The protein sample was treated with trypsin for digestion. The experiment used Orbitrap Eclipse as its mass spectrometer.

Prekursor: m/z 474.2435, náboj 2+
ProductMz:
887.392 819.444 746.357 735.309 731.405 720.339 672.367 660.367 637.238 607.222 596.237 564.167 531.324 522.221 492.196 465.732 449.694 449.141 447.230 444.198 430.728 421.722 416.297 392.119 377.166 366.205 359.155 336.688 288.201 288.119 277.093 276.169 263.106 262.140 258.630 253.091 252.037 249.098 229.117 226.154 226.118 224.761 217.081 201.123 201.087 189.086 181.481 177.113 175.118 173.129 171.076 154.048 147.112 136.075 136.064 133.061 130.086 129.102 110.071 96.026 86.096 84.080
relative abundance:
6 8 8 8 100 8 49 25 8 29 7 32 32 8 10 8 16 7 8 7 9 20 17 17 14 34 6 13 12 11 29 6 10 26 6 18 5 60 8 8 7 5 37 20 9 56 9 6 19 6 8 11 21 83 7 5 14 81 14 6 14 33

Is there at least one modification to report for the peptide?
Modifications to report: none.

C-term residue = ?
The residue is arginine (R).

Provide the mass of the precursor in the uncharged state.
Take the m/z, subtract 1.00728, multiply what remains by 2, and you get 946.472 Da.

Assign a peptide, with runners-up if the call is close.
SEAEDKIR - 0.99

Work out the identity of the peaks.
- 175.118: y1
- 288.201: y2
- 416.297: y3
- 531.324: y4
- 660.367: y5
- 731.405: y6
- 366.205: y6++
- 430.728: y7++
- 217.081: b2
- 288.119: b3
- 421.722: y7-H2O++
- 189.086: a2
- 465.732: precursor-NH3++
- 84.080: Imm-K-NH3
- 86.096: Imm-L/I

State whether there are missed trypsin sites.
The enzyme failed to cut after K6, giving a count of 1.

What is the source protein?
Leucine--tRNA ligase, cytoplasmic (LARS1, Q9P2J5), residues 1042 to 1049.

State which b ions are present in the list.
b2 and b3.

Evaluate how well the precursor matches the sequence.
Calculated m/z 474.2433 implies an error of +0.5 ppm.